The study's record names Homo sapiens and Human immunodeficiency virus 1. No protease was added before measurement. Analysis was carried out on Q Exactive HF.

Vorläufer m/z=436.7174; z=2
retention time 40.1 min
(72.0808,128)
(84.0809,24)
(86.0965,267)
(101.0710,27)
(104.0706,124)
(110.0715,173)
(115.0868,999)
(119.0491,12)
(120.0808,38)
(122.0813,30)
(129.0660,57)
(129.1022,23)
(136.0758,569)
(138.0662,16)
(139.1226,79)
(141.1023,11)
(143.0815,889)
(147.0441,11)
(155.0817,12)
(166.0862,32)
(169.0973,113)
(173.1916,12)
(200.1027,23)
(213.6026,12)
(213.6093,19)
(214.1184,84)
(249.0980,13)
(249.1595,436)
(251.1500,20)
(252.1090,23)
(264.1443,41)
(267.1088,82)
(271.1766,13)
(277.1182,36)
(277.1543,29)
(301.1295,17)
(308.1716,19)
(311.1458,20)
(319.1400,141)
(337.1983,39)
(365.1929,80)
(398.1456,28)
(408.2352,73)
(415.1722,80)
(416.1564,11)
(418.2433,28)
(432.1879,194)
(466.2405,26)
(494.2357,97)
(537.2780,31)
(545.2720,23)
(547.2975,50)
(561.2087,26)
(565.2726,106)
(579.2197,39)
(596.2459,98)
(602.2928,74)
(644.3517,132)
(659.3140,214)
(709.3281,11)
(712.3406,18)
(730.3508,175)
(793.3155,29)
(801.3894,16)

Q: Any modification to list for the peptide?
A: No modifications to list.

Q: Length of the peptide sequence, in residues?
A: Peptide length = 9 residues.

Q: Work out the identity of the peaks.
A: y1 = 166.09; y3 = 432.19; y4 = 545.27; y5 = 602.29; y6 = 659.31; y7 = 730.35; y8 = 801.39; b2 = 143.08; b3 = 214.12; y2-H2O = 277.12; y7-H2O = 712.34; a2 = 115.09; internal AG-CO = 101.07; internal AG = 129.07; internal AAG = 200.10; internal HE-H2O = 249.10; internal LH = 251.15; internal HE = 267.11; internal GLH = 308.17; internal GGLH = 365.19; Imm-L/I = 86.10; Imm-H = 110.07; Imm-F = 120.08

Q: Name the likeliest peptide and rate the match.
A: AAAGGLHEF
Estimated probability: 99%
Not ruled out: none

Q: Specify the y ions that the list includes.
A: y1, y3, y4, y5, y6, y7 and y8.